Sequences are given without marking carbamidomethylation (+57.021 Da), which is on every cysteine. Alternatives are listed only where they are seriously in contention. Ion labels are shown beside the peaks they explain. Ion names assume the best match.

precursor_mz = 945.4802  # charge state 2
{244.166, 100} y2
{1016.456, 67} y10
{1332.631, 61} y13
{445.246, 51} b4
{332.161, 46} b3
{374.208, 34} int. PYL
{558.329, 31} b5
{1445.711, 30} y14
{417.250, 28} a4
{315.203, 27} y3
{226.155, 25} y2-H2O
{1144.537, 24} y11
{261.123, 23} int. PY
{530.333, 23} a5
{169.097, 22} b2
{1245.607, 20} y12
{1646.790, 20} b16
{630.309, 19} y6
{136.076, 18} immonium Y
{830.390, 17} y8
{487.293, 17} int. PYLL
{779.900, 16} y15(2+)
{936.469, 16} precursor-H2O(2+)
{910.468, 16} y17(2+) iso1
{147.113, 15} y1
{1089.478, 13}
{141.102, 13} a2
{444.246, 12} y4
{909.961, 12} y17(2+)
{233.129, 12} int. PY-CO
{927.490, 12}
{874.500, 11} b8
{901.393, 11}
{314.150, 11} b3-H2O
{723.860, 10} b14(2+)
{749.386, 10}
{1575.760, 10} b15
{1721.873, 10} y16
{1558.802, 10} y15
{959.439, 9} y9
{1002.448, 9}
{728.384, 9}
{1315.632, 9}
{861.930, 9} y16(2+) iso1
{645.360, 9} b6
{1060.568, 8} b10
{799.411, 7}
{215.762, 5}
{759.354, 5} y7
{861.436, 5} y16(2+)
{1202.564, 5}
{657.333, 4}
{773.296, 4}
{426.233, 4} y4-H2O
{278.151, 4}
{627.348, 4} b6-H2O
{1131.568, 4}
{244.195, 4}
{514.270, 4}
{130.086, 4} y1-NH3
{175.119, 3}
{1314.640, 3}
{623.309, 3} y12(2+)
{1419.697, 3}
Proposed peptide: APYLLSTKGEAEGEEAPK (prob. 99%)
PTMs: none
Chemical formula: C83H132N20O30
Precursor error: +2.1 ppm
Backbone bonds with an ion: 16 of 17
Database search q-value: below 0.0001
From protein: 4Fe-4S ferredoxin-type domain-containing protein (FRAAL6636, Q0RBC7)
Residues: 323-340
Protein's organism: Frankia alni
Observed mass: 1888.946 Da
Order not fixed by the main ion series: G13-E14

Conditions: Derived from Frankia alni ACN14a. Proteins were proteolysed with trypsin. The mass spectrometer used for acquisition was Q Exactive.